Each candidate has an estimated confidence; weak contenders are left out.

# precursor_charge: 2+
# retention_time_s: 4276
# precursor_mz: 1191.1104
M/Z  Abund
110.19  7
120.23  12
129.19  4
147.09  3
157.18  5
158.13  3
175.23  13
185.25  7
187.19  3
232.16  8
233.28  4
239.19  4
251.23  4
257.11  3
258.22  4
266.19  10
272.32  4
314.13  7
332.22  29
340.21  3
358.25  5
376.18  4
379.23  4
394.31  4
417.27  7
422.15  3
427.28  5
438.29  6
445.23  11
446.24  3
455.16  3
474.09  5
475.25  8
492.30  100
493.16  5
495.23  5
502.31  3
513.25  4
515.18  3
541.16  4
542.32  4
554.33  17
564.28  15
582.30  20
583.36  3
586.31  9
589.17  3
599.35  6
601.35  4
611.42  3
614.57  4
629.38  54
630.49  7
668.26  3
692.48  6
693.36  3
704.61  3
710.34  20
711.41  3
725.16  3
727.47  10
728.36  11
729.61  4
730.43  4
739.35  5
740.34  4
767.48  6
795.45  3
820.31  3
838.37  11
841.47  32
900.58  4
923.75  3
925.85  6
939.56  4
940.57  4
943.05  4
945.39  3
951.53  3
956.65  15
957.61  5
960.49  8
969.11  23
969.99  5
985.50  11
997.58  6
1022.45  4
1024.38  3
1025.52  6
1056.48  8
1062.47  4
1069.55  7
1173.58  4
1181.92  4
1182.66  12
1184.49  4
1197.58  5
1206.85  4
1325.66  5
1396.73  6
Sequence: SPFIHQQFAQQLDIVHPYGR
ID confidence: high
Modified residues: none
Precursor mass error: -0.6 ppm
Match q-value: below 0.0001
Measured neutral mass: 2380.206 Da
Order not shown by the fragments: S1-F3, P17-Y18
Annotation: immonium H = 110.19, immonium F = 120.23, y1 = 175.23, y2 = 232.16, b3-H2O = 314.13, b3 = 332.22, a4 = 417.27, b4-H2O = 427.28, b4 = 445.23, b4 13C = 446.24, y4-NH3 = 475.25, y4 = 492.30, y4 13C = 493.16, a5 = 554.33, b5-H2O = 564.28, b5 = 582.30, b5 13C = 583.36, y10 2+ = 599.35, y5 = 629.38, y5 13C = 630.49, b6 = 710.34, y6 = 728.36, b7 = 838.37, y7 = 841.47, y8-NH3 = 939.56, y8 = 956.65, y16-H2O 2+ or y16-NH3 2+ = 960.49, y16 2+ = 969.11, b8 = 985.50, y17 2+ = 1025.52, b9 = 1056.48, y9 = 1069.55, b10 = 1184.49, y10 = 1197.58, y11 = 1325.66, y12 = 1396.73

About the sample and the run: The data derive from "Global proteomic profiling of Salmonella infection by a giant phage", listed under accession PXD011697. Organism(s): Salmonella phage SPN3US. Recorded for this sample: material: cells; medium: M9CA medium with glucose. Proteins were cut into peptides with trypsin. Instrument = Orbitrap Fusion Lumos. Fragment m/z values are accurate only to about 0.5.